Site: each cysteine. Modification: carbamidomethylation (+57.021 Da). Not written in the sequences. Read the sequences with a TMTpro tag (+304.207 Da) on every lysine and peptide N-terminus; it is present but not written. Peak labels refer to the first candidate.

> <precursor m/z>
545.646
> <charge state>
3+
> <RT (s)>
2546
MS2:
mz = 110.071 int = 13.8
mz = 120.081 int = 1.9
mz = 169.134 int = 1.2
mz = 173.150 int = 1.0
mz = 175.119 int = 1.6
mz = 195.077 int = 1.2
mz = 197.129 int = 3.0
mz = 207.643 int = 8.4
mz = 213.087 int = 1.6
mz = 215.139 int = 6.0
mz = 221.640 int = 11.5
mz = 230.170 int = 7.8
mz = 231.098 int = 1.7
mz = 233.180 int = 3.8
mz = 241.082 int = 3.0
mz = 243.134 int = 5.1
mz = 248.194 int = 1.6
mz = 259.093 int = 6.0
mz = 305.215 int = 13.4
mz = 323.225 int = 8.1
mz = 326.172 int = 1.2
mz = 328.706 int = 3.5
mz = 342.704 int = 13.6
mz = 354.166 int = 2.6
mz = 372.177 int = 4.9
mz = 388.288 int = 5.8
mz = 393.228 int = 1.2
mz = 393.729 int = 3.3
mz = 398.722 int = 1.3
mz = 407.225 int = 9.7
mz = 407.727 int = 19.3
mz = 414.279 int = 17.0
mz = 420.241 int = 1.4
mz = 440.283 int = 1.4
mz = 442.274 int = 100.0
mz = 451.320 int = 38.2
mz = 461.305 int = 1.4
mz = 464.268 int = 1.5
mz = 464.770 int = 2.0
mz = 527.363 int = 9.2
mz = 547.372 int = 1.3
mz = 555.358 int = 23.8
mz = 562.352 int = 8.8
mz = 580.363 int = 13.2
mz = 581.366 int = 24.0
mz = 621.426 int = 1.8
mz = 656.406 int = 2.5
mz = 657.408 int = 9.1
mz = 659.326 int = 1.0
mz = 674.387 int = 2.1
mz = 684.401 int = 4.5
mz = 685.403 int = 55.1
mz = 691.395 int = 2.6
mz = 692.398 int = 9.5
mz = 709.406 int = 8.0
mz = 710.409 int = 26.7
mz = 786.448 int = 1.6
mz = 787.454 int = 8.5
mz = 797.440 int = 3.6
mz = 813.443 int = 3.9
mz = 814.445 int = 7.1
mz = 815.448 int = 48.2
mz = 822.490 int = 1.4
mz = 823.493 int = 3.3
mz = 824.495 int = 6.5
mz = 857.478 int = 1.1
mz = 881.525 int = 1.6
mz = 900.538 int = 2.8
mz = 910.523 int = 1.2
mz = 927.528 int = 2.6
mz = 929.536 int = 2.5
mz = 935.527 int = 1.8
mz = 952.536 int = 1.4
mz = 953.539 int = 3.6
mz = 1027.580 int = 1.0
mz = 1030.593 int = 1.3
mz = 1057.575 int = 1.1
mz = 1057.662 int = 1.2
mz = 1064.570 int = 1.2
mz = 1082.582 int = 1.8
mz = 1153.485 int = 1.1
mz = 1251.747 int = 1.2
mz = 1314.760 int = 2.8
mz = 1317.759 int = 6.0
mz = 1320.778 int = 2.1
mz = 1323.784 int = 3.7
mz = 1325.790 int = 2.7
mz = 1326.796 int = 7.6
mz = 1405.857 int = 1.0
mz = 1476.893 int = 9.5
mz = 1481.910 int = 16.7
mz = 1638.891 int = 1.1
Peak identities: 110.07 [immonium H], 215.14 [int(LE-CO)], 221.64 [b1²⁺], 231.10 [int(EE-CO)], 241.08 [int(EE-H2O)], 243.13 [int(LE)], 259.09 [int(EE)], 305.22 [whole tag], 342.70 [b3²⁺], 354.17 [int(LEE-H2O)], 372.18 [int(LEE)], 407.23 [b4²⁺], 414.28 [a1], 442.27 [b1], 451.32 [y1], 527.36 [a2], 555.36 [b2], 562.35 [y2-H2O], 580.36 [y2], 656.41 [a3], 684.40 [b3], 691.40 [y3-H2O], 709.41 [y3], 813.44 [b4], 822.49 [y4]
Best match: HLEELEEK
Confidence in the match: firm, 99%
Elemental formula: C60[13C]14H121N13[15N]4O23
Calculated monoisotopic mass: 1633.9172 Da
Bond coverage: 7 of 7
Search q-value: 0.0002
From protein: G3BP stress granule assembly factor 2 (G3bp2, A0ABK0L449)
Residues: 234-241
Species: Rattus norvegicus
Precursor neutral mass: 1633.916 Da
Order not fixed by the main ion series: none

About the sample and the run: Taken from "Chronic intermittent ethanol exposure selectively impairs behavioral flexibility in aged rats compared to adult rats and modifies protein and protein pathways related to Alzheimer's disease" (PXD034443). Sampled organism(s): Rattus norvegicus. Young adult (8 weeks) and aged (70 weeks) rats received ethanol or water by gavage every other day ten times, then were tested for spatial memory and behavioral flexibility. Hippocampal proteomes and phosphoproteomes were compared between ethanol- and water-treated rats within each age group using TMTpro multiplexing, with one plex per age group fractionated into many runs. Recorded for this sample: material: hippocampus; time: young adult (8 weeks old at start); tmt mix: ethanol gavage and water gavage rats; fraction: 14. Peptides were produced with trypsin as the protease. Measurements were performed with Q Exactive HF as the instrument.